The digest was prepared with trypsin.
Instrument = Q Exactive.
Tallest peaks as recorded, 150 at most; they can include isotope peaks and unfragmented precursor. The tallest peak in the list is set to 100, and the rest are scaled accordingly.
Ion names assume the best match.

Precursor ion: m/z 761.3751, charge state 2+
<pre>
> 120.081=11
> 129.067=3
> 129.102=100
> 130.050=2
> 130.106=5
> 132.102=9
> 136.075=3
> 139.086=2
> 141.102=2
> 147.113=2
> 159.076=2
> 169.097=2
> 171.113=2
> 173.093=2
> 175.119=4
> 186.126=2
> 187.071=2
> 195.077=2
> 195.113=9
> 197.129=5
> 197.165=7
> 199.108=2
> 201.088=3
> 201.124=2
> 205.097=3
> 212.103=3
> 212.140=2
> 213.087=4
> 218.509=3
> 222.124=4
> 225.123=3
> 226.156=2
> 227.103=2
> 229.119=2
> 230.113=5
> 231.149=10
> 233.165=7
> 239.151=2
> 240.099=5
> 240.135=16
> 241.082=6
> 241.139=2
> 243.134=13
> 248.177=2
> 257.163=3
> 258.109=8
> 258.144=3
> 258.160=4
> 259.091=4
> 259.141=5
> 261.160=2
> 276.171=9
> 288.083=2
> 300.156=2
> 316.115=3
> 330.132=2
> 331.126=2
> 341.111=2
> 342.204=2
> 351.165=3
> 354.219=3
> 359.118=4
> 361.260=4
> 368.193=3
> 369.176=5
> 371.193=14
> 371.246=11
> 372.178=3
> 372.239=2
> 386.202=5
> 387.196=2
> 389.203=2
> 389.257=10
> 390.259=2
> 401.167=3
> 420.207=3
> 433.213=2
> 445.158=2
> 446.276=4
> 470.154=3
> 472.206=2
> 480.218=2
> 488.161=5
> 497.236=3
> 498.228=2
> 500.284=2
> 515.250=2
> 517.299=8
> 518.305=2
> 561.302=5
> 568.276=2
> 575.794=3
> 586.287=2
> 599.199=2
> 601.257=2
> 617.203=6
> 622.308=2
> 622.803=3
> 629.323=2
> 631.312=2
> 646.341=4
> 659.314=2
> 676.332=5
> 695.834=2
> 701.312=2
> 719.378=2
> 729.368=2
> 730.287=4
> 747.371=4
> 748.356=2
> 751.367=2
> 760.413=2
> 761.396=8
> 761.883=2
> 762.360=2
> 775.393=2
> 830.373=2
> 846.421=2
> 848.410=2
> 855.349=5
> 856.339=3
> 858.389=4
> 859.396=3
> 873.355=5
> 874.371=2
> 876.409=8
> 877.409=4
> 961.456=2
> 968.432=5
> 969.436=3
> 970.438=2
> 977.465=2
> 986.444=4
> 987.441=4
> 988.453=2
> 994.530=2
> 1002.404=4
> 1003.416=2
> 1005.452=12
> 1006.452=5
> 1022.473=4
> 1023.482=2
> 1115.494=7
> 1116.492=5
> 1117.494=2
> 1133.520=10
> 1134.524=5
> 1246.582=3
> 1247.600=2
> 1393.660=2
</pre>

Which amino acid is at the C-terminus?
Leucine or isoleucine, written L/I.

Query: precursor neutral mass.
The calculation (m/z − 1.00728) × 2 returns 1520.736 Da.

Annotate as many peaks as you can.
y1 +L at 132.102, y3 +QE at 389.203, y4 +K at 517.299, y5 +E at 646.341, y7 +AE at 846.421, y8 +D at 961.456, y11 +IGD at 1246.582, y12 +F at 1393.660, b2 +KF at 276.171, b3 +I at 389.257, b4 +G at 446.276, b5 +D at 561.302, b6 +D at 676.332, b7 +A at 747.371, b8 +E at 876.409, b9 +E at 1005.452, b11++ +KQ at 631.312, b12++ +E at 695.834, y2-H2O at 243.134, y3-H2O at 371.193, y3-NH3 at 372.178, y10-H2O at 1115.494, b2-H2O at 258.160, b2-NH3 at 259.141, b3-H2O at 371.246, b11-H2O++ at 622.308, a2 at 248.177, a3 at 361.260, a7 at 719.378, a8 at 848.410, int(GDD) at 288.083, int(DAE) at 316.115, int(AEE) at 330.132, int(GDDA) at 359.118, int(EKQ-H2O) at 368.193, int(EKQ) at 386.202, int(IGDD) at 401.167, int(DAEE) at 445.158, int(EEKQ) at 515.250, imm F at 120.081, b3 isotope at 390.259, y4 isotope at 518.305, b8 isotope at 877.409, b9 isotope at 1006.452, y10-H2O isotope at 1116.492, y10-H2O 2nd isotope at 1117.494

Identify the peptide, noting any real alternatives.
  KFIGDDAEEKQEL (confidence 0.99)

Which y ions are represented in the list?
y1, y3, y4, y5, y7, y8, y11 and y12.

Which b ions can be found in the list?
b2, b3, b4, b5, b6, b7, b8, b9, b11 and b12.

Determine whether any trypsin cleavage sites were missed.
2 missed, following K1 and K10.

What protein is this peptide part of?
protein disulfide-isomerase (AA0117_g3566, A0A4Q4NMF1, Alternaria alternata), residues 351 to 363 (not unique: other genes encoding it, 1).